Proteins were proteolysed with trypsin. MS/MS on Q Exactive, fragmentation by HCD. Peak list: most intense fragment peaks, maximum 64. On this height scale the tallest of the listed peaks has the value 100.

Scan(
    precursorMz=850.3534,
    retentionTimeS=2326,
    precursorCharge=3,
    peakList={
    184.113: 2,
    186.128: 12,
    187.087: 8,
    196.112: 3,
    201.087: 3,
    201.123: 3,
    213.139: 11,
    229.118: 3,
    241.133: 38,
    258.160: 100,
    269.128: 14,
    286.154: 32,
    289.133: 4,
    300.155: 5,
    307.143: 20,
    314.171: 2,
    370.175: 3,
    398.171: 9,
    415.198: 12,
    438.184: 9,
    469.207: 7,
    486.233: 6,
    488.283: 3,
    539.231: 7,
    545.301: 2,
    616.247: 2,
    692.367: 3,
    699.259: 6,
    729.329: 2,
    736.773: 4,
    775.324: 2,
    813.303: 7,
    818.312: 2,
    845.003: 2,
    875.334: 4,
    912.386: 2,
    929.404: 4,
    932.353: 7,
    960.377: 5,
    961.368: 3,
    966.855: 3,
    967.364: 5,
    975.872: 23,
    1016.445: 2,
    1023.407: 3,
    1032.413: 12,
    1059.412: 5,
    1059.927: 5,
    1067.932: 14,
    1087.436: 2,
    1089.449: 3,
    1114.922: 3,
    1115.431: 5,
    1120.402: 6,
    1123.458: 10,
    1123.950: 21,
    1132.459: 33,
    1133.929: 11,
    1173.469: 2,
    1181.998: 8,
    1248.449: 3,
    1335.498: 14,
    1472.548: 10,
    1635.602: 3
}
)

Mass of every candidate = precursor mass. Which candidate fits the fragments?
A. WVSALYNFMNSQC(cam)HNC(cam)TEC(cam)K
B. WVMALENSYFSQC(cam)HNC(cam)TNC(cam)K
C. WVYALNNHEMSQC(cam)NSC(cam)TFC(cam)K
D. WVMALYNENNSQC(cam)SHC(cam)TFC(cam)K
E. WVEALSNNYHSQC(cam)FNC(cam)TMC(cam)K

It is E, WVEALSNNYHSQC(cam)FNC(cam)TMC(cam)K. How many b and y ions match? 4 for A, 4 for B, 4 for C, 4 for D and 23 for E.

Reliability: very high
Fragment annotation: 307.143 -> y_2; 438.184 -> y_3; 539.231 -> y_4; 699.259 -> y_5; 813.303 -> y_6; 960.377 -> y_7; 1120.402 -> y_8; 1248.449 -> y_9; 1335.498 -> y_10; 1472.548 -> y_11; 736.773 -> y_11 2+; 1635.602 -> y_12; 818.312 -> y_12 2+; 875.334 -> y_13 2+; 932.353 -> y_14 2+; 975.872 -> y_15 2+; 1032.413 -> y_16 2+; 1067.932 -> y_17 2+; 1132.459 -> y_18 2+; 1181.998 -> y_19 2+; 286.154 -> b_2; 415.198 -> b_3; 486.233 -> b_4; 289.133 -> y_2-H2O; 966.855 -> y_15-H2O 2+; 967.364 -> y_15-NH3 2+; 1023.407 -> y_16-H2O 2+; 1059.412 -> y_17-NH3 2+; 1123.458 -> y_18-H2O 2+; 1123.950 -> y_18-NH3 2+; 1173.469 -> y_19-NH3 2+; 258.160 -> a_2; 201.087 -> int. EA; 201.123 -> int. LS; 229.118 -> int. VE; 300.155 -> int. VEA; 314.171 -> int. EAL